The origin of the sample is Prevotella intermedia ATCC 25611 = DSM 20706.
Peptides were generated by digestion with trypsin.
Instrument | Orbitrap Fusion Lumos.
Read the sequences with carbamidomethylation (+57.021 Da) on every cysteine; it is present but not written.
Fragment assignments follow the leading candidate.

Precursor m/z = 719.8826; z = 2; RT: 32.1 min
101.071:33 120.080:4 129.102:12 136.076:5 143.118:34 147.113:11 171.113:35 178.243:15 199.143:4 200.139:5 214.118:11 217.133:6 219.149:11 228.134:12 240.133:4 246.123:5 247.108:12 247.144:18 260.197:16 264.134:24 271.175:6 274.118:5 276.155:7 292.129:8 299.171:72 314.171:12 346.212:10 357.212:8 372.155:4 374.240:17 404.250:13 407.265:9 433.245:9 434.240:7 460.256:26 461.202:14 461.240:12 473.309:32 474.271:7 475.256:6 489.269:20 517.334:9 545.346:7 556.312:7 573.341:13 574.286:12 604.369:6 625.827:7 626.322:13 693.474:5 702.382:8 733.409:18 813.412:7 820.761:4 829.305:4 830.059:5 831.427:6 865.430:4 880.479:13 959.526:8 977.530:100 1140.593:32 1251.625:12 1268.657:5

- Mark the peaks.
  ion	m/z
y1	147.113
y2	276.155
y3	404.250
y4	517.334
y6	733.409
y7	880.479
y8	977.530
y8^2	489.269
y9	1140.593
y10	1268.657
b2	171.113
b3	299.171
y1-H2O	129.102
y8-H2O	959.526
y10-NH3	1251.625
y10-H2O^2	625.827
y10-NH3^2	626.322
a2	143.118
a3	271.175
int VQ-CO	200.139
int VQ	228.134
int QY-CO	264.134
int QY	292.129
int PFSE	461.202
int PFSEL	574.286
int PFSELK	702.382
imm. Q	101.071
imm. F	120.080
imm. Y	136.076

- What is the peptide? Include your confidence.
  * AVQYPFSELKEK (confident, 99%)

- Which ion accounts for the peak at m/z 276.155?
  Peak m/z 276.155 -> y2: the last 2 residues (EK), charge 1+.